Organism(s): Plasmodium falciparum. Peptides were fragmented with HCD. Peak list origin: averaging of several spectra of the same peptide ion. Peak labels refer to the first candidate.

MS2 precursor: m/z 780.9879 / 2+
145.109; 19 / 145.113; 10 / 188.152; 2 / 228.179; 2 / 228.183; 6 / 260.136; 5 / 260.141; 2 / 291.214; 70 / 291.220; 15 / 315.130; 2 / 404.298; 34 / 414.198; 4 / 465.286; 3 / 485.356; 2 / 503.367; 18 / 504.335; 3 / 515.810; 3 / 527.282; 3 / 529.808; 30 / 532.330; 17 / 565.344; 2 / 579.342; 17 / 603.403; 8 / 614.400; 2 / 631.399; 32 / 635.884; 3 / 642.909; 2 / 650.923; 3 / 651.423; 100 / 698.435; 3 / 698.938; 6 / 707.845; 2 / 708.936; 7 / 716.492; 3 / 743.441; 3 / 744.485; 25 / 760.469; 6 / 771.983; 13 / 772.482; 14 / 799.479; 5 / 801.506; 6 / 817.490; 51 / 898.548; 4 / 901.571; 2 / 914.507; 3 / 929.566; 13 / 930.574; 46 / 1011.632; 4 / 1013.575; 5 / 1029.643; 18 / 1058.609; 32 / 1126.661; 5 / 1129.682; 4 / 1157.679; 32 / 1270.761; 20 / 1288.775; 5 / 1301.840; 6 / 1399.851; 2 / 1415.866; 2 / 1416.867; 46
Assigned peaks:
291.214 → y1 +K(itraq4)
404.298 → y2 +I
503.367 → y3 +V
760.469 → y5 +QE
817.490 → y6 +G
930.574 → y7 +I
1029.643 → y8 +V
1301.840 → y9 +K(itraq4)
651.423 → y9++
260.136 → b1 +(itraq4)-D
532.330 → b2 +K(itraq4)
631.399 → b3 +V
744.485 → b4 +I
801.506 → b5 +G
929.566 → b6 +Q
465.286 → b6++
1058.609 → b7 +E
529.808 → b7++
1157.679 → b8 +V
579.342 → b8++
1270.761 → b9 +I
635.884 → b9++
485.356 → y3-H2O
614.400 → y4-H2O
743.441 → y5-NH3
799.479 → y6-H2O
1011.632 → y8-H2O
642.909 → y9-NH3++
504.335 → a2
603.403 → a3
716.492 → a4
901.571 → a6
1129.682 → a8
771.983 → prec-H2O++
315.130 → internal GQE
414.198 → internal GQEV
145.109 → tag ion
772.482 → prec-H2O++ iso1
Peptide candidates: {"(itraq4)-DK(itraq4)VIGQEVIK(itraq4)": 0.99}
Chemical formula: C62[13C]9H125N16[15N]3O19
Share of listed intensity explained: 83%
Bond coverage: 9 of 9